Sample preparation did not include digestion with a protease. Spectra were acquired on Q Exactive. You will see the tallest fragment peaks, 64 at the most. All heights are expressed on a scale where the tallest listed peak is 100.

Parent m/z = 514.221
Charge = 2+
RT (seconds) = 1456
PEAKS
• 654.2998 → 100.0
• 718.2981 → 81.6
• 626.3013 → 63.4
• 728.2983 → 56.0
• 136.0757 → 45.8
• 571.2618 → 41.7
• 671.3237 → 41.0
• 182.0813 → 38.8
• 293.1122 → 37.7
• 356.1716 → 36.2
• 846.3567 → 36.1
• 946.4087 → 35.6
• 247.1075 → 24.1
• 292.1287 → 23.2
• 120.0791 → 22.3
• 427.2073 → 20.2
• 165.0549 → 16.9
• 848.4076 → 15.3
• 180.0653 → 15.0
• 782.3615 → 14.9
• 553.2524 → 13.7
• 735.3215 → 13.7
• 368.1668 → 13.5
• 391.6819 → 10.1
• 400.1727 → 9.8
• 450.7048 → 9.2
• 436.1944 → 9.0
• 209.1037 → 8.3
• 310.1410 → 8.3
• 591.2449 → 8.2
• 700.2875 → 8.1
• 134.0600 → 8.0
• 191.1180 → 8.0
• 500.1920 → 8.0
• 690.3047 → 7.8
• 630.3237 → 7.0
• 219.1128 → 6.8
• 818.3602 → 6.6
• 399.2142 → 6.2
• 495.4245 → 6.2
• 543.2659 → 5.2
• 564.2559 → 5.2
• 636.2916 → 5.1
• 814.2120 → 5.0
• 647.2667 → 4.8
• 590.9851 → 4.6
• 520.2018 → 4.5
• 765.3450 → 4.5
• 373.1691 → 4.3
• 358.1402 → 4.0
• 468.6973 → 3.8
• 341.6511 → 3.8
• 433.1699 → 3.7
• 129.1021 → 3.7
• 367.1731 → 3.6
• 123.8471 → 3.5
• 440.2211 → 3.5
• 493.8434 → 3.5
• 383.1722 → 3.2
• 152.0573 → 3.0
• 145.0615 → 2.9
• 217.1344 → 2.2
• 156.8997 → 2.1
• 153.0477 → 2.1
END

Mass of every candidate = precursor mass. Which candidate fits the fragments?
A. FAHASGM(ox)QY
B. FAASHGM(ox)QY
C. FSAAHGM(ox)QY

A, FAHASGM(ox)QY. Matches (b and y ions) = 8 for A, 6 for B and 5 for C.

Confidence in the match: secure, 99%
Assigned peaks: 120.0791 is immonium F, 136.0757 is immonium Y, 182.0813 is y1, 191.1180 is a2, 219.1128 is b2, 292.1287 is y2-H2O, 293.1122 is y2-NH3, 310.1410 is y2, 356.1716 is b3, 367.1731 is internal AHAS, 399.2142 is a4, 427.2073 is b4, 543.2659 is a6, 553.2524 is b6-H2O, 571.2618 is b6, 654.2998 is b7-CH4SO, 690.3047 is a7, 700.2875 is b7-H2O, 718.2981 is b7, 782.3615 is b8-CH4SO, 818.3602 is a8, 846.3567 is b8